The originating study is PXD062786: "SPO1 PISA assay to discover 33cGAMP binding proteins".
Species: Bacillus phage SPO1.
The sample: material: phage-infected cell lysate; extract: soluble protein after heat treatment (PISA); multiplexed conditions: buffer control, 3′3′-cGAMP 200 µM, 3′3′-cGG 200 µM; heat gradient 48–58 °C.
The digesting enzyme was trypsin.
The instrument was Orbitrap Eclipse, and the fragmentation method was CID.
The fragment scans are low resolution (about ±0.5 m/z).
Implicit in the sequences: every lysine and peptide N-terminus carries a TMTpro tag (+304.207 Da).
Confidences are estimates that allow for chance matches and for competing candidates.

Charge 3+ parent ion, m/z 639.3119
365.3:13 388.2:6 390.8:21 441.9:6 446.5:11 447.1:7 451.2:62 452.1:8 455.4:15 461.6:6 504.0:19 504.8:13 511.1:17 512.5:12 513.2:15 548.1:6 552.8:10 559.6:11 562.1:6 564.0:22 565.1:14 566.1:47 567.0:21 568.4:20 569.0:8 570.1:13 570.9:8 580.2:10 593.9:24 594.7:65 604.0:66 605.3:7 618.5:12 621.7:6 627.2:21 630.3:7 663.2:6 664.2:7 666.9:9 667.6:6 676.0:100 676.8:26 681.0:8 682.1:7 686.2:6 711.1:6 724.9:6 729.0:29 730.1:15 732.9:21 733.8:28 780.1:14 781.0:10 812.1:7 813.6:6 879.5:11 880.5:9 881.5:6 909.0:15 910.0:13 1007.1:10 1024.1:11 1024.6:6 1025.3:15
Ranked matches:
* DFNVEDYM(+31.99)DK	90%
Chemical formula: C71[13C]14H128N14[15N]4O29S
Precursor error: -1.4 ppm
Explained intensity: 43%
Bond coverage: 7 of 9
Observed mass: 1914.914 Da
Assignments: 451.2 y1 | 452.1 y1 M+1 | 455.4 b5 2+ | 512.5 b6 2+ | 548.1 y2-H2O | 566.1 y2 | 568.4 y6 2+ | 594.7 b7 2+ | 618.5 y7 2+ | 663.2 b3-H2O | 676.0 b8 2+ | 681.0 b3 | 711.1 y3-H2O | 729.0 y3 | 730.1 y3 M+1 | 780.1 b4 | 1007.1 y5 | 1024.1 b6